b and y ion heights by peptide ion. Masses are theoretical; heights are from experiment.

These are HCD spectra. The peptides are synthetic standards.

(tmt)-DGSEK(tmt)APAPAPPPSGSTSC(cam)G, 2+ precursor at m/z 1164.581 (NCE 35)
236.070 7 y2
323.102 3 y3
345.197 8 b1
402.219 1 b2
424.150 1 y4
489.251 2 b3
568.203 1 y6
618.293 6 b4
655.235 1 y7
691.888 53 b10²⁺
740.414 12 b11²⁺
752.288 20 y8
788.940 3 b12²⁺
849.341 61 y9
880.983 1 b14²⁺
946.393 100 y10
953.010 1 b16²⁺
975.551 19 b5
1046.588 34 b6
1114.483 4 y12
1143.641 4 b7
1214.678 25 b8
1282.573 2 y14
1311.731 3 b9
1382.768 40 b10
1479.821 2 b11

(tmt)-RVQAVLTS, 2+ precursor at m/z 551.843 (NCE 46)
106.050 11 y1
207.098 29 y2
342.721 87 b4²⁺
386.271 24 b1
392.256 58 b5²⁺
448.798 13 b6²⁺
485.340 35 b2
499.321 5 b7²⁺
613.398 49 b3
684.435 100 b4
783.504 60 b5
896.588 7 b6

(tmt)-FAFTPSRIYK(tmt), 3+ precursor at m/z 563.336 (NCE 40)
270.173 1 y2²⁺
376.276 62 y1
377.239 49 b1
404.766 5 y4²⁺
448.276 74 b2
496.808 17 y6²⁺
518.792 27 b7²⁺
539.339 100 y2
547.332 8 y7²⁺
575.335 3 b8²⁺
595.344 81 b3
620.866 10 y8²⁺
652.423 50 y3
656.385 31 y9²⁺
696.392 75 b4
880.477 8 b6
895.556 2 y5
992.609 13 y6
1093.657 5 y7
1240.725 4 y8
1311.762 5 y9

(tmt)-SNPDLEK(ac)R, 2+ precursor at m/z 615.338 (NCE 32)
175.119 50 y1
317.202 22 b1
345.224 94 y2
431.245 38 b2
474.267 4 y3
528.298 4 b3
587.351 100 y4
643.325 96 b4
756.409 19 b5
799.431 21 y6
885.452 57 b6
913.474 10 y7
1055.557 14 b7